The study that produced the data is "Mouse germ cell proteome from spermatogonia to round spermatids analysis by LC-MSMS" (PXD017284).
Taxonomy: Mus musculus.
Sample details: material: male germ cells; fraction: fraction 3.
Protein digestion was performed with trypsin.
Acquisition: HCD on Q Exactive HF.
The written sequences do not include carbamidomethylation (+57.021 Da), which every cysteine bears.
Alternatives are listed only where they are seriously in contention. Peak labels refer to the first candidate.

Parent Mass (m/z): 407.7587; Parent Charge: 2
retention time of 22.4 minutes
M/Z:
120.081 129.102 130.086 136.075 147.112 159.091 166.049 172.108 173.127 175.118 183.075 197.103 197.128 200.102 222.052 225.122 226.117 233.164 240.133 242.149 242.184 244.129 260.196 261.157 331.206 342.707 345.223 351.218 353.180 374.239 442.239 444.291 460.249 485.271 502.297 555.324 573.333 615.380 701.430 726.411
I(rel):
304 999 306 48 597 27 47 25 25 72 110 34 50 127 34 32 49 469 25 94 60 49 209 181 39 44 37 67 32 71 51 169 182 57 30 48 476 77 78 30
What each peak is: y1 147.11 | y2 260.20 | y5 615.38 | b4 442.24 | b5 555.32 | y1-H2O 129.10 | y1-NH3 130.09
Ranking:
1. KAQNLLK (prob. 80%)
2. anything else (prob. 20%)
Probable co-eluting peptide: LKEVGRI/2 at m/z 407.76, with b2 242.18 | y3 345.22 | y4 444.29 | y5 573.33 | y6 701.43